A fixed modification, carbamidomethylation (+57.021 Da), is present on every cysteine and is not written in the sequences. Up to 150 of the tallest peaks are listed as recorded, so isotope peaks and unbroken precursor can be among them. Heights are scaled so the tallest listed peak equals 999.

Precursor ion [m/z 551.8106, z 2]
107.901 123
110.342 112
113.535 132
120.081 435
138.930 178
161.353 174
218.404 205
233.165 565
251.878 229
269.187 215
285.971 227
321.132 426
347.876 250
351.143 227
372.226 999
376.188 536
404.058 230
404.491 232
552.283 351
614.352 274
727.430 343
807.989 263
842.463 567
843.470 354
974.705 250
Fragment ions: y(3) (372.226) | y(5) (614.352) | y(6) (727.430) | y(7) (842.463) | b(3) (376.188) | a(2) (233.165) | imm F (120.081) | y(7)+i (843.470)
Proposed sequence: LFDIIEPQK
Estimated probability: 0.99
Could also be: none
Modifications: none; Matched intensity: 52%; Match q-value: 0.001; Protein's organism: Plasmodium berghei; Precursor neutral mass: 1101.607 Da; Stretches of unproven order: L1-F2, I5-E6, P7-K9

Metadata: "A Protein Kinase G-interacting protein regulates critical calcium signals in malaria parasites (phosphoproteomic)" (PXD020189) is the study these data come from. Sample from Plasmodium berghei ANKA. Experimental condition: strain: ANKA. Enzyme used for proteolysis: trypsin. Recorded on Orbitrap Fusion Lumos.